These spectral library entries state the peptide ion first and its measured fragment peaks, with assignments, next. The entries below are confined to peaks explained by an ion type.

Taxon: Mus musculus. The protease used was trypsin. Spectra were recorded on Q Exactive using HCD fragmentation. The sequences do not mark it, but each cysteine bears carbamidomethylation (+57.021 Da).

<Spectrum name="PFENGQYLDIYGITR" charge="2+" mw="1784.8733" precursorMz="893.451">
<productMz>217.13 1113.59 245.13 837.45 722.42 1542.76 950.54 374.17 609.33 1412.71 1298.69 446.27 1541.77 276.17 175.12 885.43 673.29 884.93 488.22 1241.64 1524.73 1688.80 277.12 1224.62 545.23 836.36 136.08 259.14 819.33 1395.69 528.20 346.17 249.12 356.16 656.26 448.18 808.36 215.14 244.09</productMz>
<int>100 80 71 59 54 52 49 48 47 46 39 38 37 29 29 25 20 20 17 15 15 14 13 12 10 10 9 9 9 9 9 9 8 8 8 7 7 6 5</int>
<ion>"a2" "y9" "b2" "y7" "y6" "y13 M+1" "y8" "b3" "y5" "y12" "y11" "y4" "y13" "y2" "y1" "parent-17^2+ M+1" "b6" "parent-17^2+" "b4" "y10" "y13-17" "y14" "internal FE" "y10-17" "b5" "b7" "Y immonium" "y2-17" "b7-17" "y12-17" "b5-17" "a3" "internal FE-28" "b3-18" "b6-17" "internal FENG" "a7" "internal IT" "internal EN"</ion>
</Spectrum>
Assignment confidence: confident, 99%